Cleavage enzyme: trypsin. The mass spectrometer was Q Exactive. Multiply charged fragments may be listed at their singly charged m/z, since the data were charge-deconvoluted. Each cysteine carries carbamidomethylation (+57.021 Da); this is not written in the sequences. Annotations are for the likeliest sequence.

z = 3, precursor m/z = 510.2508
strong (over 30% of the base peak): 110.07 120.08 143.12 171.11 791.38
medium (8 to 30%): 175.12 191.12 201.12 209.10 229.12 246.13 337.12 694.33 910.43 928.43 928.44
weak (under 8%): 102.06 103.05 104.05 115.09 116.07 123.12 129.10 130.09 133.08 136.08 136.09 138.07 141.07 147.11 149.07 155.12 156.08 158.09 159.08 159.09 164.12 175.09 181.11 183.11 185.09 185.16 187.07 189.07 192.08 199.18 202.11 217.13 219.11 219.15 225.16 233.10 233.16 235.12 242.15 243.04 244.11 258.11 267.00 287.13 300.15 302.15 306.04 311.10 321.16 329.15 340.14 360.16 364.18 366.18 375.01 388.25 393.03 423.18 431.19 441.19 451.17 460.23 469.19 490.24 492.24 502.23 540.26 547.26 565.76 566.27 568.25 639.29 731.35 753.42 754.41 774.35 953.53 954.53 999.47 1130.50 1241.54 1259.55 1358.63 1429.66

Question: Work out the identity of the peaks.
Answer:
175.12  y1
490.24  y3
547.26  y4
694.33  y5
791.38  y6
928.44  y7
999.47  y8
1130.50  y9
565.76  y9 2+
1259.55  y10
1358.63  y11
1429.66  y12
171.11  b2
158.09  y1-NH3
287.13  y2-NH3
774.35  y6-NH3
910.43  y7-H2O
1241.54  y10-H2O
143.12  a2
181.11  int(AH-CO)
201.12  int(VE-CO)
209.10  int(AH)
229.12  int(VE)
235.12  int(HP)
244.11  int(GW)
300.15  int(AVE)
302.15  int(PFG)
340.14  int(MAH)
360.16  int(VEM)
431.19  int(AVEM)
469.19  int(EMAH)
102.06  imm E
104.05  imm M
110.07  imm H
120.08  imm F
159.09  imm W

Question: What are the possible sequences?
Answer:
#1 VAVEMAHPFGWER: firm, 99%

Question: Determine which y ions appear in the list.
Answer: y1, y3, y4, y5, y6, y7, y8, y9, y10, y11 and y12.

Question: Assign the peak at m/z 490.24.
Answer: The annotation at m/z 490.24 is y3, which stands for the last 3 residues (WER), charge 1+.